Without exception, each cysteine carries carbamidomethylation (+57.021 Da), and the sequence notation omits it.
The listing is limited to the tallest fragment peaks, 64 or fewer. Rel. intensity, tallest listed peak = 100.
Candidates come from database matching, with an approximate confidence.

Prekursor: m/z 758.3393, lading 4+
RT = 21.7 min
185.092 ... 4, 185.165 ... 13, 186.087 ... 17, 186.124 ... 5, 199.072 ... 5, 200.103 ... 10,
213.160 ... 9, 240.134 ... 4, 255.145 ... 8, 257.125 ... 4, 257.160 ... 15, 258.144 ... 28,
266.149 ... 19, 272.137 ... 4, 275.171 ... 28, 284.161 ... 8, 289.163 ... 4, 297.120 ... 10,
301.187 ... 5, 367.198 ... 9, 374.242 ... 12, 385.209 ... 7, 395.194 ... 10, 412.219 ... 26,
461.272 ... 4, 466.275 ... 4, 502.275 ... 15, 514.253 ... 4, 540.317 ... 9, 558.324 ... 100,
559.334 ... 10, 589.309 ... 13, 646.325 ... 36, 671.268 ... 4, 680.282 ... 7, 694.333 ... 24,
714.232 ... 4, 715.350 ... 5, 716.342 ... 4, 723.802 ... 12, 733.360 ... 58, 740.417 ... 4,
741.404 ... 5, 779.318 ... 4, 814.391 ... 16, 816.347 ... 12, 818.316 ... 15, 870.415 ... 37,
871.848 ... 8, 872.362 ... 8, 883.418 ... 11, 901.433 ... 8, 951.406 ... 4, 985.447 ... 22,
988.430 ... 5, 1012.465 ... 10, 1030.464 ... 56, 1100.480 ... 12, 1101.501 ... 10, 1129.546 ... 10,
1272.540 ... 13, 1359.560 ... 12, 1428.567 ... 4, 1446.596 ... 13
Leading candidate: VLGKDDDASEVAAQGQSSGDDDHSGSGGVNR
Confidence: 99%
Formula: C118H188N40O54; Theoretical neutral mass: 3029.3195 Da; Error: +2.8 ppm; Taxon: Leishmania mexicana
Peak labels: 185.165 [a2], 186.087 [int. QG], 186.124 [int. GK], 200.103 [int. AQ], 213.160 [b2], 257.125 [int. AQG], 257.160 [b5²⁺], 272.137 [y2-NH3], 289.163 [y2], 502.275 [y5], 589.309 [y6], 646.325 [y7], 671.268 [y14-H2O²⁺], 680.282 [y14²⁺], 715.350 [y8-H2O], 716.342 [y8-NH3], 723.802 [y15²⁺], 733.360 [y8], 779.318 [y16-NH3²⁺], 814.391 [b8], 816.347 [y17²⁺], 870.415 [y9], 871.848 [y18-NH3²⁺], 883.418 [b9-H2O], 901.433 [b9], 951.406 [y20²⁺], 985.447 [y10], 1012.465 [b10-H2O], 1030.464 [b10], 1100.480 [y11], 1129.546 [b11], 1272.540 [y13], 1359.560 [y14], 1428.567 [y15-H2O], 1446.596 [y15]

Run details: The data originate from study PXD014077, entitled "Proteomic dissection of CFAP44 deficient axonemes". Material from Leishmania mexicana MHOM/GT/2001/U1103 was analysed. Sample details: strain: MHOM/GT/2001/U1103 Cas9 T7; material: flagellar skeletons (axonemes) of promastigotes; genotype: parental (Cas9 T7); extract: detergent- and salt-insoluble flagellar skeleton fraction. For digestion, trypsin was used. MS/MS on Q Exactive, fragmentation by HCD.